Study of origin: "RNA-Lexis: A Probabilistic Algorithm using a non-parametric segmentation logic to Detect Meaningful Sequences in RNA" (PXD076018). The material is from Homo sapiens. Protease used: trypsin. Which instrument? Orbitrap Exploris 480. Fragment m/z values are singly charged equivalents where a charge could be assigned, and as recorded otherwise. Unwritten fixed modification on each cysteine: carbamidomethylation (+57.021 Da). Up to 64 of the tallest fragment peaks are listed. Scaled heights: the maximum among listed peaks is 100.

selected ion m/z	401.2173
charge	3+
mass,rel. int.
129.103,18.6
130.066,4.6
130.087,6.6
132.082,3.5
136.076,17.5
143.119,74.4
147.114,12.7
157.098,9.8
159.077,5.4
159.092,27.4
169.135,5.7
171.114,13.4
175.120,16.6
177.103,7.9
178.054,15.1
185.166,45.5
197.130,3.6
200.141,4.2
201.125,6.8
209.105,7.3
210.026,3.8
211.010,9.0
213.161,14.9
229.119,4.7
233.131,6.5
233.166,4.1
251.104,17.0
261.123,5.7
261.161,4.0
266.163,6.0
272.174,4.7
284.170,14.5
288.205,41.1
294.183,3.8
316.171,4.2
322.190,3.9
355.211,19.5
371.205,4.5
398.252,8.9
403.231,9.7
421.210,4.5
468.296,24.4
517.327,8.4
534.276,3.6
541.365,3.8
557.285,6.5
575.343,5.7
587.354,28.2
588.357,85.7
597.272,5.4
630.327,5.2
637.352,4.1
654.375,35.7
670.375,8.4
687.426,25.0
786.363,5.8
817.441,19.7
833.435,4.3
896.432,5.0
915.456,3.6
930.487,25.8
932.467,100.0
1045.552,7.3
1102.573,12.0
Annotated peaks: y1+ +K at 147.114, y2+ +H at 284.170, y3+ +A at 355.211, y4+ +L at 468.296, y5+ +W at 654.375, y6+ +Y at 817.441, y7+ +N[Deamidated] at 932.467, y8+ +I at 1045.552, y9+ +G at 1102.573, b2+ +VG at 157.098, y1-NH3+ at 130.087, y2-H2O+ at 266.163, y5-NH3+ at 637.352, a2+ at 129.103, internal LAH at 322.190, internal YWLA at 534.276, Y immonium at 136.076, W immonium at 159.092
Potential peptides:
#1 VGIN[Deamidated]YWLAHK | near certain
Mods: deamidation on N4; Chemical formula: C58H84N14O14; Precursor error: +0.8 ppm; Explained intensity: 37%; Bonds covered: 9 of 9; From protein: Alpha-lactalbumin (LALBA, P00711); Protein positions: 118-127; Precursor neutral mass: 1200.630 Da; Order taken from the database: none